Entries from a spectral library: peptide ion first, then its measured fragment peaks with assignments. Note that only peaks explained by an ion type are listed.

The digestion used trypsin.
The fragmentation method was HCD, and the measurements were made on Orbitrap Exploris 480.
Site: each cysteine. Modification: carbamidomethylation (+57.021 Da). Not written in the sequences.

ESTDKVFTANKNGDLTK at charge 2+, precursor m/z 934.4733
m/z 129.102: 224 <y1-H2O+>
m/z 147.112: 49 <y1+>
m/z 199.070: 26 <b2-H2O+>
m/z 217.081: 26 <b2+>
m/z 230.149: 17 <y2-H2O+>
m/z 244.128: 66 <int DK>
m/z 248.160: 98 <y2+>
m/z 300.119: 32 <b3-H2O+>
m/z 327.166: 28 <int TDK-H2O>
m/z 345.176: 36 <int TDK>
m/z 361.244: 123 <y3+>
m/z 415.145: 36 <b4-H2O+>
m/z 433.155: 70 <b4+>
m/z 476.273: 29 <y4+>
m/z 533.292: 49 <y5+>
m/z 543.243: 36 <b5-H2O+>
m/z 561.250: 98 <b5+>
m/z 632.322: 43 <a6+>
m/z 642.308: 155 <b6-H2O+>
m/z 647.336: 81 <y6+>
m/z 660.318: 320 <b6+>
m/z 718.397: 175 <y13++>
m/z 754.351: 33 <b14++>
m/z 754.855: 36 <b14++ M+1>
m/z 775.431: 56 <y7+>
m/z 775.916: 44 <y14++>
m/z 776.418: 64 <y14++ M+1>
m/z 789.373: 44 <b7-H2O+>
m/z 802.384: 18 <b15-NH3++>
m/z 807.385: 125 <b7+>
m/z 810.894: 20 <b15++>
m/z 811.392: 25 <b15++ M+1>
m/z 817.925: 17 <y15-NH3++>
m/z 826.438: 62 <y15++>
m/z 852.916: 39 <b16-NH3++>
m/z 861.420: 57 <b16++>
m/z 869.961: 52 <y16++>
m/z 889.468: 109 <y8+>
m/z 891.420: 22 <b8-NH3+>
m/z 908.436: 77 <b8+>
m/z 925.467: 679 <prec-H2O++>
m/z 925.965: 999 <prec-NH3++>
m/z 943.472: 17 <y9-NH3+>
m/z 960.507: 133 <y9+>
m/z 979.479: 45 <b9+>
m/z 1044.534: 23 <y10-NH3+>
m/z 1061.555: 237 <y10+>
m/z 1093.513: 23 <b10+>
m/z 1190.619: 32 <y11-H2O+>
m/z 1191.599: 42 <y11-NH3+>
m/z 1208.625: 477 <y11+>
m/z 1221.609: 38 <b11+>
m/z 1289.670: 18 <y12-H2O+>
m/z 1290.677: 25 <y12-NH3+>
m/z 1307.693: 226 <y12+>
m/z 1435.790: 27 <y13+>
m/z 1507.705: 55 <b14+>
m/z 1508.697: 62 <b14+ M+1>
m/z 1620.800: 31 <b15+>
Posterior probability: 99%

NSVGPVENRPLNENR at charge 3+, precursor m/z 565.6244
m/z 102.055: 32 <Imm-E>
m/z 127.087: 18 <int GP-CO>
m/z 155.081: 23 <int GP>
m/z 159.113: 41 <int SV-CO>
m/z 174.087: 126 <a2+>
m/z 175.119: 64 <y1+>
m/z 184.071: 53 <b2-H2O+>
m/z 187.108: 13 <int SV>
m/z 202.082: 188 <b2+>
m/z 283.139: 99 <b3-H2O+>
m/z 284.125: 19 <b3-NH3+>
m/z 289.163: 64 <y2+>
m/z 301.150: 78 <b3+>
m/z 358.174: 20 <b4+>
m/z 465.576: 16 <y12+++>
m/z 465.906: 21 <y12+++ M+1>
m/z 506.767: 85 <y8++>
m/z 559.620: 17 <prec-H2O+++>
m/z 559.953: 24 <prec-NH3+++>
m/z 571.289: 78 <y9++>
m/z 620.822: 59 <y10++>
m/z 660.837: 28 <y11-NH3++>
m/z 669.349: 273 <y11++>
m/z 688.850: 17 <y12-H2O++>
m/z 689.349: 84 <y12-NH3++>
m/z 697.859: 999 <y12++>
m/z 738.876: 20 <y13-NH3++>
m/z 747.394: 309 <y13++>
m/z 790.907: 43 <y14++>
Posterior probability: 99%

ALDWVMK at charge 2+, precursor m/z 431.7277
m/z 104.053: 12 <Imm-M>
m/z 129.102: 83 <y1-H2O+>
m/z 130.086: 58 <y1-NH3+>
m/z 147.113: 151 <y1+>
m/z 157.133: 999 <a2+>
m/z 159.091: 44 <Imm-W>
m/z 185.128: 226 <b2+>
m/z 201.123: 12 <int LD-CO>
m/z 229.118: 29 <int LD>
m/z 258.159: 18 <int WV-CO>
m/z 260.143: 30 <y2-H2O+>
m/z 274.119: 52 <int DW-CO>
m/z 278.153: 286 <y2+>
m/z 286.153: 23 <int WV>
m/z 300.154: 43 <b3+>
m/z 302.113: 225 <int DW>
m/z 377.221: 124 <y3+>
m/z 396.208: 22 <y6++>
m/z 401.181: 174 <int DWV>
m/z 415.197: 37 <int LDW>
m/z 514.266: 20 <int LDWV>
m/z 563.299: 163 <y4+>
m/z 660.317: 16 <y5-H2O+>
m/z 661.304: 20 <y5-NH3+>
m/z 678.327: 757 <y5+>
m/z 791.411: 138 <y6+>
Posterior probability: 99%

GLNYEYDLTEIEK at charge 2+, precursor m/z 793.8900
m/z 102.055: 87 <Imm-E>
m/z 129.102: 195 <y1-H2O+>
m/z 130.086: 109 <y1-NH3+>
m/z 136.075: 259 <Imm-Y>
m/z 143.118: 651 <a2+>
m/z 147.113: 298 <y1+>
m/z 171.113: 377 <b2+>
m/z 258.145: 95 <y2-H2O+>
m/z 276.155: 144 <y2+>
m/z 285.155: 474 <b3+>
m/z 389.239: 157 <y3+>
m/z 407.154: 121 <int NYE>
m/z 420.224: 137 <a4+>
m/z 448.222: 91 <b4+>
m/z 518.282: 131 <y4+>
m/z 560.237: 64 <b5-NH3+>
m/z 577.262: 67 <b5+>
m/z 619.328: 223 <y5+>
m/z 732.414: 213 <y6+>
m/z 784.884: 120 <prec-H2O++>
m/z 785.381: 140 <prec-H2O++ M+1>
m/z 847.438: 413 <y7+>
m/z 1010.502: 999 <y8+>
m/z 1139.544: 776 <y9+>
m/z 1302.608: 367 <y10+>
m/z 1416.656: 152 <y11+>
Posterior probability: 90%

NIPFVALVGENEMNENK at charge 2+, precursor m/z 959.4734
m/z 120.081: 43 <Imm-F>
m/z 129.102: 95 <y1-H2O+>
m/z 130.086: 27 <y1-NH3+>
m/z 147.113: 85 <y1+>
m/z 200.139: 759 <a2+>
m/z 217.133: 235 <int PF-CO>
m/z 228.134: 200 <b2+>
m/z 244.092: 31 <int EN>
m/z 245.128: 533 <int PF>
m/z 261.157: 150 <y2+>
m/z 284.197: 35 <int VAL>
m/z 325.186: 65 <b3+>
m/z 344.196: 479 <int PFV>
m/z 390.195: 27 <y3+>
m/z 415.233: 418 <int PFVA>
m/z 431.262: 27 <int FVAL>
m/z 472.253: 27 <b4+>
m/z 504.242: 147 <y4+>
m/z 528.318: 404 <int PFVAL>
m/z 543.329: 28 <a5+>
m/z 571.323: 75 <b5+>
m/z 625.332: 43 <b6-NH3+>
m/z 627.388: 224 <int PFVALV>
m/z 635.281: 87 <y5+>
m/z 642.361: 127 <b6+>
m/z 755.448: 89 <b7+>
m/z 764.328: 65 <y6+>
m/z 845.907: 289 <y15++>
m/z 846.411: 347 <y15++ M+1>
m/z 854.511: 65 <b8+>
m/z 878.368: 119 <y7+>
m/z 1007.408: 135 <y8+>
m/z 1047.397: 68 <y9-NH3+>
m/z 1064.428: 999 <y9+>
m/z 1163.497: 588 <y10+>
m/z 1259.571: 32 <y11-NH3+>
m/z 1276.583: 347 <y11+>
m/z 1347.618: 515 <y12+>
m/z 1446.689: 198 <y13+>
m/z 1690.824: 309 <y15+>
Posterior probability: 99%